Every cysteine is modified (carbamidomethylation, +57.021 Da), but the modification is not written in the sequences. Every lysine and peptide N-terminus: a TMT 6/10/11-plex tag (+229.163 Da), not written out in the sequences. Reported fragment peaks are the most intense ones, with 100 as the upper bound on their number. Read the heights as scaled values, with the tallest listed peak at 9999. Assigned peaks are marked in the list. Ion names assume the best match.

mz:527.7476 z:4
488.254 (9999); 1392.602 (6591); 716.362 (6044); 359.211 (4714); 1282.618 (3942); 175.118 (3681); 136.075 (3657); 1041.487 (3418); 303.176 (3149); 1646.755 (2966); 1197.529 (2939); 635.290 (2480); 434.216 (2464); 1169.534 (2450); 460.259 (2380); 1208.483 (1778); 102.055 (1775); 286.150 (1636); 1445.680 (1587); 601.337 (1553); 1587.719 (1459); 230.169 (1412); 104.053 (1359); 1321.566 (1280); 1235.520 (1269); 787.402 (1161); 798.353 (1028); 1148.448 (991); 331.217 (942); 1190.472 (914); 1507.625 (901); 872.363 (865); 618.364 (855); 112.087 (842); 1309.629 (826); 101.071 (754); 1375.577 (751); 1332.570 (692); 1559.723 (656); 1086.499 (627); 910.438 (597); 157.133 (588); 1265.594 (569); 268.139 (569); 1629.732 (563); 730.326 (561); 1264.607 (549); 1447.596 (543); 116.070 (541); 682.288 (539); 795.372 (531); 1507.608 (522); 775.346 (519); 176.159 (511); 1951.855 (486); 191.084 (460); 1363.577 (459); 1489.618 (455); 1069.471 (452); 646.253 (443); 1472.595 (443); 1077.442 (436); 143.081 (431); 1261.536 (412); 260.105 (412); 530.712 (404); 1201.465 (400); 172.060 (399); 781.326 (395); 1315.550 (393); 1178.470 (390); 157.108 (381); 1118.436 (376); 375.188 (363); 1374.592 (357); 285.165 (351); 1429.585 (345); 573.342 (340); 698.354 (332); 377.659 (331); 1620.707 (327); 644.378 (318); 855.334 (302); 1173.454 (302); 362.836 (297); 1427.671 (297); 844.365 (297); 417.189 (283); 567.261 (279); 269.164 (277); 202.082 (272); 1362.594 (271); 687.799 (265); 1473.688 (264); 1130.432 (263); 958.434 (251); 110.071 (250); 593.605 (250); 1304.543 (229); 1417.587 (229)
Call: none found

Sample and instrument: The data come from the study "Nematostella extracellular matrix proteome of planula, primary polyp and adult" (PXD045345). The sample originates from Nematostella vectensis. Sample details: material: decellularized mesoglea (extracellular matrix). Cleaved with trypsin. Which instrument? Q Exactive.